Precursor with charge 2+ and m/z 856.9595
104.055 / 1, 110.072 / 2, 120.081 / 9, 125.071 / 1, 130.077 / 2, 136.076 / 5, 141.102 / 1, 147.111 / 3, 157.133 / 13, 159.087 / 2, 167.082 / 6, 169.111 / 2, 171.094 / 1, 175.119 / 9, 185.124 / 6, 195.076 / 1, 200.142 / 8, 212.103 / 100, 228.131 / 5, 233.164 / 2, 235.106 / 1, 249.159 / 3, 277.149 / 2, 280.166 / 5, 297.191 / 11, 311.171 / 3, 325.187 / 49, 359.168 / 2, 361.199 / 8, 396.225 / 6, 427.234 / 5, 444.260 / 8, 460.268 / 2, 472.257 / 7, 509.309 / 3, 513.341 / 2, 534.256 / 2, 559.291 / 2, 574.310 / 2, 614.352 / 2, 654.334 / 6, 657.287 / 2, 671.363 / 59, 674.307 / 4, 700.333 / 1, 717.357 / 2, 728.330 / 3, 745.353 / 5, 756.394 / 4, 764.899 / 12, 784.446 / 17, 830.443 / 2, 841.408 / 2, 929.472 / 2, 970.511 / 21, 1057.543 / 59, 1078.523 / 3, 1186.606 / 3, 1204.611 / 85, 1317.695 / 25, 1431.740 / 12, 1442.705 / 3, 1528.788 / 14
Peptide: AIPNIFSDALPNVWR, probability 0.99
Chemical formula: C80H121N21O21
Calculated monoisotopic mass: 1711.9046 Da
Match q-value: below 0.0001
Stretches of unproven order: A1-I2, D8-A9
Fragment assignments: 120.081 [immonium F] | 157.133 [a2] | 175.119 [y1] | 212.103 [internal-PN] | 235.106 [internal-FS] | 311.171 [internal-PNV] | 325.187 [internal-IPN] | 361.199 [y2] | 396.225 [b4] | 460.268 [y3] | 472.257 [internal-PNIF] | 509.309 [b5] | 559.291 [internal-PNIFS] | 574.310 [y4] | 654.334 [y5-NH3] | 671.363 [y5] | 764.899 [y13++] | 784.446 [y6] | 841.408 [b8-NH3] | 929.472 [b9] | 970.511 [y8] | 1057.543 [y9] | 1186.606 [y10-H2O] | 1204.611 [y10] | 1317.695 [y11] | 1431.740 [y12] | 1528.788 [y13]

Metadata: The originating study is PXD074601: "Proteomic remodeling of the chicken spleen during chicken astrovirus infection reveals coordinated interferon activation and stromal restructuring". The sample derives from Gallus gallus. Spleen homogenized in SDS buffer, FASP digestion with trypsin/LysC after TCEP reduction and MMTS alkylation; nanoAcquity UPLC RP-18 160 min gradient, Q Exactive, data-dependent top-12 MS/MS, label-free quantification. The sample: strain: specific-pathogen-free White Leghorn; material: spleen; time: 4 days post-infection. The digestion used trypsin. The data come from Q Exactive.